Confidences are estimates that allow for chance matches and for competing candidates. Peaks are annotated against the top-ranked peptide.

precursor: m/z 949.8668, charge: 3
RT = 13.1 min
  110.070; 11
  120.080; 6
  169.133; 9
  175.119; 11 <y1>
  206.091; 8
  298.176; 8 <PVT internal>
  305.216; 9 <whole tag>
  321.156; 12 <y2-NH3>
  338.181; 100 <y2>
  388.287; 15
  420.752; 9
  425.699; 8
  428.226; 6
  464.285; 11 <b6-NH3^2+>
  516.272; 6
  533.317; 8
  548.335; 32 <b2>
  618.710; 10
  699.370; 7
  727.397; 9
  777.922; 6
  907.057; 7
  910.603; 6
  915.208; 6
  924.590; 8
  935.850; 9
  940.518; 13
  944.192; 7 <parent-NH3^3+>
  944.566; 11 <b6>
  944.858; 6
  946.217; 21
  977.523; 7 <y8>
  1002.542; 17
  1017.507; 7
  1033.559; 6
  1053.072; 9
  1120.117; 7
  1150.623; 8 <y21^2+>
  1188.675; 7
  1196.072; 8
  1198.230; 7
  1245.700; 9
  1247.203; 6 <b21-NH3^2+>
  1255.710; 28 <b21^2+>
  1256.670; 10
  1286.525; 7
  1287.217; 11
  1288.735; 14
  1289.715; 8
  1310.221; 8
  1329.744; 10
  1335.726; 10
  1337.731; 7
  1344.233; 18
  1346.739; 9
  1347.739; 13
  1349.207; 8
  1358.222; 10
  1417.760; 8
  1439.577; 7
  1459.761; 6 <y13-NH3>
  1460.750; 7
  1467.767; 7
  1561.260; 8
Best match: DK[+304.2071]PVTVVQSIGTEVIGTLRPDYR
Confidence: possible, 60%
Alternative assignments: something unlisted (possible, 40%)

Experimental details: Organism(s): Homo sapiens. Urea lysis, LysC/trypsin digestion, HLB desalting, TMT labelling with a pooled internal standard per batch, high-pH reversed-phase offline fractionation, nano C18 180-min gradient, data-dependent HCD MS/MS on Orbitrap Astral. Sample conditions: run type: fraction series; material: spinal cord tissue; extract: high-pH reversed-phase peptide fraction; fraction: 05. The digesting enzyme was trypsin. The instrument was Orbitrap Astral, and the fragmentation method was HCD.